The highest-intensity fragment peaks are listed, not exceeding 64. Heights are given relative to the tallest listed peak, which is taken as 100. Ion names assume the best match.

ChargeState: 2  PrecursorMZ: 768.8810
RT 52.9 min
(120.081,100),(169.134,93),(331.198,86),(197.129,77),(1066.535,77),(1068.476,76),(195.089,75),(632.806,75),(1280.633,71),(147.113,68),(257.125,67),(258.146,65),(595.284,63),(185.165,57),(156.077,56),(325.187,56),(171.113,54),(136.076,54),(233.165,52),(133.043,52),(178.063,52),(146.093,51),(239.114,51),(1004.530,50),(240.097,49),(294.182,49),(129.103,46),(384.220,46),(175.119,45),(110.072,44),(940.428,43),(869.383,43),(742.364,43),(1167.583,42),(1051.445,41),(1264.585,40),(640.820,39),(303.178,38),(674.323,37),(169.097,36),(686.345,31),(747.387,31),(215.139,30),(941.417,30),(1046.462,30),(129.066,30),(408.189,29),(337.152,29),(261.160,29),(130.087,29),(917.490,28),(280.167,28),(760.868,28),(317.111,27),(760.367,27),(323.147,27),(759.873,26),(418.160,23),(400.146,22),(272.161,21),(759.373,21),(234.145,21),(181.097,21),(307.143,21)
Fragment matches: y1 = 156.077, y6 = 595.284, y12 = 1280.633, y12(2+) = 640.820, b2 = 257.125, b2-H2O = 239.114, b2-NH3 = 240.097, b3-NH3 = 337.152, b4-NH3 = 408.189, parent-H2O(2+) = 759.873, parent-NH3(2+) = 760.367, immonium H = 110.072, immonium F = 120.081, parent-NH3(2+) M+1 = 760.868
ID: QQPALEQFPEAAAH (prob. 70%)

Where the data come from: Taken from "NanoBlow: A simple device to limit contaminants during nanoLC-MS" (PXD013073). The sample material stems from Mus musculus. The study tests a simple gas-curtain device (NanoBlow) that keeps contaminant ions out of the mass spectrometer inlet during nanoLC-MS. A mouse brain tryptic digest was injected repeatedly at two peptide loads to follow contaminant build-up and peptide identifications over many injections. The sample: material: brain tryptic digest; dose: 100 ng peptide injected. Proteins were subjected to digestion with trypsin. MS2 spectra: HCD, acquired on Q Exactive.